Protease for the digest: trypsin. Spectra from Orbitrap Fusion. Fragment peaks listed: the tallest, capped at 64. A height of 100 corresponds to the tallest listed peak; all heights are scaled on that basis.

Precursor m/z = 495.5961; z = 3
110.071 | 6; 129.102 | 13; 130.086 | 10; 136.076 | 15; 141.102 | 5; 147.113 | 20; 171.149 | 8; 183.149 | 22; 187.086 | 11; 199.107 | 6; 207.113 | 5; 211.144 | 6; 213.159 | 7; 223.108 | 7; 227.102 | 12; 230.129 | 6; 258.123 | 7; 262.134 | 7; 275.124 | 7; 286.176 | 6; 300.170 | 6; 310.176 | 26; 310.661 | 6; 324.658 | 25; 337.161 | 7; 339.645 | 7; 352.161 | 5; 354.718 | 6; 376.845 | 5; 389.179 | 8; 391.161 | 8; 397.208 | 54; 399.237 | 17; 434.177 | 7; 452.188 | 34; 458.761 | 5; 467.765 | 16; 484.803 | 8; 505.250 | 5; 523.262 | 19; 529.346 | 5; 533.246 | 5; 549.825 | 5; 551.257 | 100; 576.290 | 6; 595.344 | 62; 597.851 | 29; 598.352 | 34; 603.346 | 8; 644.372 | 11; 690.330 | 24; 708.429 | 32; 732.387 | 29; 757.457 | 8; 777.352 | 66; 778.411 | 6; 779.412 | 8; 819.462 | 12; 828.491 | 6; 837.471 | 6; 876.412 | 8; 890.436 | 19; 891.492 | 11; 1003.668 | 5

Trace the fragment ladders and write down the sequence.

Precursor: m/z 495.5961; charge: 3+; neutral mass: 1483.766 Da.

With water plus a proton (19.018) as the starting point, the y ladder from the C-terminus reads:
y1 147.113: +128.095 = K
y2 310.176: +163.063 = Y
y3 397.208: +87.032 = S
y5 595.344: +198.136 = possibly V + V
y6 708.429: +113.085 = L/I
y7 837.471: +129.042 = E
From the last y ion up to MH+: 647.30 = a gap that this step does not resolve

Reading the b ions from the N-terminus, with a proton (1.007) as the start:
b ion 337.161: +336.154 = a gap that this step does not resolve
b ion 452.188: +115.027 = D
b ion 551.257: +99.069 = V
b ion 777.352: +226.095 = possibly E + P (order not shown)
b ion 890.436: +113.084 = L/I

Given the precursor mass, the b ion at 551.257 and the y ion at 837.471 break bonds that are 97.05 apart: P

That gives [gap 336.154]DVPEL[gap 198.136]SYK; these steps do not settle the rest. L = Leu or Ile.

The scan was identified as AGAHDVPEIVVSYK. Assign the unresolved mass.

The gap of 336.154 is AGAH, calculated 336.155.
The gap of 198.136 is VV, calculated 198.137.
Its calculated mass is 1483.767 Da, and the precursor gives 1483.766.

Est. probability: 99%
Annotated peaks:
immonium H: 110.071
y1-H2O: 129.102
y1-NH3: 130.086
immonium Y: 136.076
y1: 147.113
y3++: 199.107
internal IV: 213.159
internal PE: 227.102
internal VVS: 286.176
y2: 310.176
b7++: 324.658
b4: 337.161
internal HDV: 352.161
y6++: 354.718
b8++: 389.179
y3: 397.208
b5-H2O: 434.177
b5: 452.188
y8-H2O++: 458.761
y8++: 467.765
a6: 523.262
b6-H2O: 533.246
b6: 551.257
y5: 595.344
y6: 708.429
b8: 777.352
y7-H2O: 819.462
y7: 837.471
b9: 890.436